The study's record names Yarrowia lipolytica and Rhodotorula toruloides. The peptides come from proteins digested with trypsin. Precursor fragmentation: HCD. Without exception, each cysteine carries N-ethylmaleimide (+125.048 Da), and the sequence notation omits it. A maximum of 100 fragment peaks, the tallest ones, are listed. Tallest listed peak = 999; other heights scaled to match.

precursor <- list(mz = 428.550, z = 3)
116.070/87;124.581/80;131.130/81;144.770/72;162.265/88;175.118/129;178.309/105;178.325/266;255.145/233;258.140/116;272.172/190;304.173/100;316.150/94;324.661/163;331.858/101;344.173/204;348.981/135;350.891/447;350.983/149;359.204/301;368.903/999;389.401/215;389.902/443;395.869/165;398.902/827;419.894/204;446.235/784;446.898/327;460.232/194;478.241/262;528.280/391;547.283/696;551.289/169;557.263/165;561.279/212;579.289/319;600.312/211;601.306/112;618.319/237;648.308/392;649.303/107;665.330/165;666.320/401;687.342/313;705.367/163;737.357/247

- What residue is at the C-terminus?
  R, that is, arginine.

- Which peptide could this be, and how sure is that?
  RFSSTSATSSPR
Conf.: 99%
Could also be: nothing close

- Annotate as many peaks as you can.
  {"y1": 175.118, "y2": 272.172, "y3": 359.204, "y4": 446.235, "y5": 547.283, "y6": 618.319, "b2": 304.173, "b4": 478.241, "b5": 579.289, "b6": 666.320, "b7": 737.357, "y2-NH3": 255.145, "y6-H2O": 600.312, "y7-H2O": 687.342, "y7-H2O 2+": 344.173, "b4-H2O": 460.232, "b5-H2O": 561.279, "b6-H2O": 648.308, "b6-H2O 2+": 324.661, "a5": 551.289}

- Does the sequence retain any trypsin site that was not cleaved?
  1, namely after R1.

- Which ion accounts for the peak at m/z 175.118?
  m/z 175.118 is assigned as y1, that is, the last residue (R), charge 1+.

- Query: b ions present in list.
  b2, b4, b5, b6 and b7.